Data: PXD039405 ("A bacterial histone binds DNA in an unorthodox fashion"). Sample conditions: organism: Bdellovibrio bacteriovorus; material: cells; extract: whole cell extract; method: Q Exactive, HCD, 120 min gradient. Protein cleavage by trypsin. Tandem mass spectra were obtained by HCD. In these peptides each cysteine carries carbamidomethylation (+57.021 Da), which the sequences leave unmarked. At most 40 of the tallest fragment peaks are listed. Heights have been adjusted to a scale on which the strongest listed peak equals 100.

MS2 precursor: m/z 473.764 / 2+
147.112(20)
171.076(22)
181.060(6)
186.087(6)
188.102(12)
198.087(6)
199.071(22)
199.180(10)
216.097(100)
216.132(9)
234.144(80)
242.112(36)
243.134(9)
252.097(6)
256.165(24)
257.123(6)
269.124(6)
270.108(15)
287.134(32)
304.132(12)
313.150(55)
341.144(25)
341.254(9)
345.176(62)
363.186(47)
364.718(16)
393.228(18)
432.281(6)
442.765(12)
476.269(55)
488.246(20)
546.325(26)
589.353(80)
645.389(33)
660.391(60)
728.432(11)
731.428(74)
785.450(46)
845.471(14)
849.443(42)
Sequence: TNAALIESK
Est. probability: 99%
Mods: none | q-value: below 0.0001 | Precursor neutral mass: 945.513 Da
Peak identities:
| m/z | ion |
|---|---|
| 147.112 | y1 +K |
| 234.144 | y2 +S |
| 363.186 | y3 +E |
| 476.269 | y4 +I |
| 589.353 | y5 +L |
| 660.391 | y6 +A |
| 731.428 | y7 +A |
| 845.471 | y8 +N |
| 216.097 | b2 +TN |
| 287.134 | b3 +A |
| 216.132 | y2-H2O |
| 345.176 | y3-H2O |
| 198.087 | b2-H2O |
| 199.071 | b2-NH3 |
| 269.124 | b3-H2O |
| 270.108 | b3-NH3 |
| 341.144 | b4-NH3 |
| 188.102 | a2 |
| 186.087 | internal-NA |
| 243.134 | internal-IE |
| 256.165 | internal-AAL |
| 257.123 | internal-NAA |